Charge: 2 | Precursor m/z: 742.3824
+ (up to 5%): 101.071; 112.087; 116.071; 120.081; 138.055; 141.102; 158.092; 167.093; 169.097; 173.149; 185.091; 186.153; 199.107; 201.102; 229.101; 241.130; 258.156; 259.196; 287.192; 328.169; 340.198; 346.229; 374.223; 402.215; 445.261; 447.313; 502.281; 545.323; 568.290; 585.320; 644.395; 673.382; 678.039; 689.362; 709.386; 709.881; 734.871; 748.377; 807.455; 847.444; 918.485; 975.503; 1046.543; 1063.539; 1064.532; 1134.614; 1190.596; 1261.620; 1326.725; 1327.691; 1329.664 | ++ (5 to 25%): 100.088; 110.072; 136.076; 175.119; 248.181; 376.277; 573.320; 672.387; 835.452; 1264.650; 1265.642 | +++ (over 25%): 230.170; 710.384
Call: [TMT6plex]-GSAGAVYPMVM[Oxidation]R (prob. 0.70); [TMT6plex]-GSAGAVYPM[Oxidation]VMR (prob. 0.30)
Measured neutral mass: 1482.750 Da
What each peak is, assuming the first: {"immonium R-NH3": 112.087, "immonium Y": 136.076, "y1-NH3+": 158.092, "y1+": 175.119, "intact tag": 230.170, "y2-CH4SO+": 258.156, "a1+": 259.196, "b1+": 287.192, "internal PMV": 328.169, "a2+": 346.229, "b2+": 374.223, "b3+": 445.261, "b4+": 502.281, "a5+": 545.323, "b5+": 573.320, "y5-CH4SO+": 585.320, "a6+": 644.395, "b6+": 672.387, "precursor-CH4SO++": 710.384, "y6-CH4SO+": 748.377, "a7+": 807.455, "b7+": 835.452, "y7-CH4SO+": 847.444, "y8-CH4SO+": 918.485, "y9-CH4SO+": 975.503, "y10-CH4SO+": 1046.543, "b9+": 1063.539}

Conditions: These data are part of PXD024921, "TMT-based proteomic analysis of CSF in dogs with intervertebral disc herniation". The sample was sourced from Canis lupus familiaris. Experimental condition: material: cerebrospinal fluid; multiplexed groups: intervertebral disc herniation and healthy control, with pooled internal standard. Digestion of the proteins employed trypsin. These spectra were measured on Q Exactive Plus.